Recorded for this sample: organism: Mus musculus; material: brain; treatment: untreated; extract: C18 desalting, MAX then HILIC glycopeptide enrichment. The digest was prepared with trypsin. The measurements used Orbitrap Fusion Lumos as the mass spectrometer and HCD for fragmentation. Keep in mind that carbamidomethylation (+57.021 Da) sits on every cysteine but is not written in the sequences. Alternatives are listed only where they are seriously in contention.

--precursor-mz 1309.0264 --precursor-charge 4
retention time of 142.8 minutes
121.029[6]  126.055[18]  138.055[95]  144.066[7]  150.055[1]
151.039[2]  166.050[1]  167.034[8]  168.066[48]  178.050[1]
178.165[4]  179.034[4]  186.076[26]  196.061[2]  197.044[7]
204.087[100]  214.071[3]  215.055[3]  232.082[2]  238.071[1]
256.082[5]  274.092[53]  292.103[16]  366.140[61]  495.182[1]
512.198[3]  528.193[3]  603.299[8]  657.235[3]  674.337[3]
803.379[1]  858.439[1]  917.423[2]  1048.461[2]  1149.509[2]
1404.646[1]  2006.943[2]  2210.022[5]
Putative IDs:
1. AVISMLNETMNEAPEETK, glycosylated (about 3226 Da of glycan, composition uncertain), fairly high
Measured neutral mass: 5232.076 Da
Peak identities: {"oxonium HexNAc fragment": 138.055, "oxonium HexNAc fragment": 144.066, "oxonium HexNAc-2H2O": 168.066, "oxonium HexNAc-H2O": 186.076, "oxonium HexNAc": 204.087, "oxonium NeuAc-H2O": 274.092, "oxonium NeuAc": 292.103, "oxonium HexHexNAc": 366.140, "oxonium Hex2HexNAc": 528.193, "y5": 603.299, "oxonium HexHexNAcNeuAc": 657.235, "y6": 674.337, "y7": 803.379, "b8": 858.439, "y8": 917.423, "y9": 1048.461, "y10": 1149.509, "b13": 1404.646, "Y0": 2006.943, "Y1": 2210.022}